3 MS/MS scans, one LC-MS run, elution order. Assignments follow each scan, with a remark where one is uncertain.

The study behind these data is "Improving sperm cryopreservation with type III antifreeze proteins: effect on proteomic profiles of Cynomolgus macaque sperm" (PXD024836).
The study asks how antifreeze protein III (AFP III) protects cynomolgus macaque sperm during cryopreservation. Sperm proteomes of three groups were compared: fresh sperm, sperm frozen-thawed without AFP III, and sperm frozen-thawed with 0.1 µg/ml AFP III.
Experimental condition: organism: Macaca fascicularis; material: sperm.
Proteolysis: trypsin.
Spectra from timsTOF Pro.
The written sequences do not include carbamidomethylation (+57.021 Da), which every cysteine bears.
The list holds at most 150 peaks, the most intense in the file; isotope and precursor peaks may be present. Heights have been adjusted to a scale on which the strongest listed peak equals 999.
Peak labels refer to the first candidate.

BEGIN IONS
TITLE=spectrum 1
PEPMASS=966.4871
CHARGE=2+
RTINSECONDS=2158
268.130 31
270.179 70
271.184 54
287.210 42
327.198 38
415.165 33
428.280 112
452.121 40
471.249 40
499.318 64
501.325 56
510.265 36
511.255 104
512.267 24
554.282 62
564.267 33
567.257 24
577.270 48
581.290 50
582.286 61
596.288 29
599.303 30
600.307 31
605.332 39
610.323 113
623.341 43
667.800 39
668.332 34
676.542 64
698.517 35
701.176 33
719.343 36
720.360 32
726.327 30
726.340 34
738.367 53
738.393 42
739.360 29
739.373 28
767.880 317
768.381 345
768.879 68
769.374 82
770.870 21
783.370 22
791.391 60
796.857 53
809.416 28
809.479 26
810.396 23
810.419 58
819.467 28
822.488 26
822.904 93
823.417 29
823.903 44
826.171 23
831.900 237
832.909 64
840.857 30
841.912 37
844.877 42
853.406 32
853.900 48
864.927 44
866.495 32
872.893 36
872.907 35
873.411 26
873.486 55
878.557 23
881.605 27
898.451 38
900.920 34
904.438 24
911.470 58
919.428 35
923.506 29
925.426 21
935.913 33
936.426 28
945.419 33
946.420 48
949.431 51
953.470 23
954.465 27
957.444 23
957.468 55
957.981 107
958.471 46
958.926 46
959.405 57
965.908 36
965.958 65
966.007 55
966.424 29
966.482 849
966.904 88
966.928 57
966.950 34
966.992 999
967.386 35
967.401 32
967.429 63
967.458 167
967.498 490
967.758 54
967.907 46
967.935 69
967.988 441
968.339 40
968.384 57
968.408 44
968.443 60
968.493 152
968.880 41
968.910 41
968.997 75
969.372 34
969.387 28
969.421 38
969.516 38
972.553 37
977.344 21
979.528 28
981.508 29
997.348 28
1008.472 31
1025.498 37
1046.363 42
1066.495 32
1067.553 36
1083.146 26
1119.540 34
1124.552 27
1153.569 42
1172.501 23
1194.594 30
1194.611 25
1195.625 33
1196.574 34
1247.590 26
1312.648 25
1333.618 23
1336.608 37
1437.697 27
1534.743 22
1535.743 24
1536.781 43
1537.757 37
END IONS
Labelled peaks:
511.255 → y5
610.323 → y6
738.393 → y7
809.416 → y8
979.528 → y10
1437.697 → y15
719.343 → y15++
1534.743 → y16
767.880 → y16++
831.900 → y17++
270.179 → b3
623.341 → b7
738.367 → b8
953.470 → b10
1194.611 → b13
822.904 → y17-H2O++
605.332 → b7-H2O
720.360 → b8-H2O
957.468 → parent-H2O++
957.981 → parent-NH3++
327.198 → int. VGAV
739.373 → b8 iso1
768.381 → y16++ iso1
768.879 → y16++ iso2
769.374 → y16++ iso3
954.465 → b10 iso1
1535.743 → y16 iso1
Proposed sequence: GLVQPGADQSGLAQVGAVQH (99%)
Modified residues: none
Error: -13.7 ppm
Explained intensity: 21%
Order not fixed by the main ion series: G1-V3, G6-A7, Q9-S10, G11-L12, G16-H20

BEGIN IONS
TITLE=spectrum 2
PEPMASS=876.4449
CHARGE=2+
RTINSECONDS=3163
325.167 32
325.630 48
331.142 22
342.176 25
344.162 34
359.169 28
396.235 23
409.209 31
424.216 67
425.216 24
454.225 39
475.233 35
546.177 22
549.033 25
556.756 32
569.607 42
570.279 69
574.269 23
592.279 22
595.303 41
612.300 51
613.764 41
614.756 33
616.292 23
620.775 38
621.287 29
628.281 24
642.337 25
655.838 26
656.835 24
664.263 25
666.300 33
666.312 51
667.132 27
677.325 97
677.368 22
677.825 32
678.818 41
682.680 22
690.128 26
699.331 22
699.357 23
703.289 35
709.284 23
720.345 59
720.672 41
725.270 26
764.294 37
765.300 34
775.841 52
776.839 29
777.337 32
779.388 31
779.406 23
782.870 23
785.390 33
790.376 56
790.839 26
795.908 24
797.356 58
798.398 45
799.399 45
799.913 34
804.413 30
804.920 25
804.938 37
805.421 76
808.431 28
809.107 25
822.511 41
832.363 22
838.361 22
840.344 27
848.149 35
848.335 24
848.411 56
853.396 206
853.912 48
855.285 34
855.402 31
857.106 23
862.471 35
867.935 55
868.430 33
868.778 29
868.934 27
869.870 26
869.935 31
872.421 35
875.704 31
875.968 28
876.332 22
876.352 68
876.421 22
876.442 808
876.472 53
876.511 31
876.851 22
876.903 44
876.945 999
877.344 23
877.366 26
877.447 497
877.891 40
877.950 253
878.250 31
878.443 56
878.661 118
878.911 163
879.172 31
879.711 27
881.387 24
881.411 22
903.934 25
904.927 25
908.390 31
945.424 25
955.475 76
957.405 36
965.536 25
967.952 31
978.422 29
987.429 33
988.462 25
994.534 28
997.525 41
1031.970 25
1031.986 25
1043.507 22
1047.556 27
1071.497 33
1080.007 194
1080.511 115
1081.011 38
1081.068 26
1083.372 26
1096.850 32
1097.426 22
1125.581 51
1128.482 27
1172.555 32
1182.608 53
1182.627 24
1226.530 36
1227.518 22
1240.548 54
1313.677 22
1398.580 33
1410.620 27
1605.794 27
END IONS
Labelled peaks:
475.233 → y3
612.300 → y4
955.475 → y7
1125.581 → y9
1182.608 → y10
655.838 → y11++
804.413 → y14++
570.279 → b6
795.908 → y14-NH3++
424.216 → b5-H2O
666.312 → b8-H2O
779.388 → b9-H2O
867.935 → parent-NH3++
876.442 → parent++
425.216 → b5-H2O iso1
804.920 → y14++ iso1
868.430 → parent-NH3++ iso1
868.934 → parent-NH3++ iso2
Proposed sequence: SGPTVQGGLPVFHWNR (85%)
Modified residues: none
Error: -8.6 ppm
Explained intensity: 19%
Order not fixed by the main ion series: S1-G2, P3-V5, G8-L9, P10-F12, W14-R16

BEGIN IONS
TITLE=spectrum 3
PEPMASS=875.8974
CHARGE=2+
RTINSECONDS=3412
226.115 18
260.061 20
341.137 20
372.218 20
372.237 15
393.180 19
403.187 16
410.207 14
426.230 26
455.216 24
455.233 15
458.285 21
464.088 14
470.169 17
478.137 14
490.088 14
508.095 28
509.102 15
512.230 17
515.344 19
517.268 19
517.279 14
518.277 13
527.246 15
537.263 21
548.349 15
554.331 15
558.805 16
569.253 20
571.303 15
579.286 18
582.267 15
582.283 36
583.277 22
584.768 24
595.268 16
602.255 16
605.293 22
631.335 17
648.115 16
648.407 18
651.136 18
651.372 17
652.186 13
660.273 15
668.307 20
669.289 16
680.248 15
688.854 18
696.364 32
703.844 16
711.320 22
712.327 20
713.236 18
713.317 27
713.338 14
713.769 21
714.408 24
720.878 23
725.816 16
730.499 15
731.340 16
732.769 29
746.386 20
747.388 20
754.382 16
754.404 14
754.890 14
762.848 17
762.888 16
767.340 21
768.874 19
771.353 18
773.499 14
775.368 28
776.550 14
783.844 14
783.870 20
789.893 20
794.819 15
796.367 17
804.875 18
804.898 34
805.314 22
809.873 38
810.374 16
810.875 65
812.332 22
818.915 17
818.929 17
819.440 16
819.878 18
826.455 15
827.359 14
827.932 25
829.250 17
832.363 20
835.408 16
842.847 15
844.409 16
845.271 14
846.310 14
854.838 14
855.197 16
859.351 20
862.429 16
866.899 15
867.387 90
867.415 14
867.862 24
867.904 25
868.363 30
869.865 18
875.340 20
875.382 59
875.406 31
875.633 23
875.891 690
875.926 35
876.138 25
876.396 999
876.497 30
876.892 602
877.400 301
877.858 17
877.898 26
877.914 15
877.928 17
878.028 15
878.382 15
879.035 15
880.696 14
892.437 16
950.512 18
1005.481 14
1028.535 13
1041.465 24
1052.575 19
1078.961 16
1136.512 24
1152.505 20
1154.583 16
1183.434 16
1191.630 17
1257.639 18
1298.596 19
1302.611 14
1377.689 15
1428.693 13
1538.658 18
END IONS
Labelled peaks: -
Proposed sequence: none found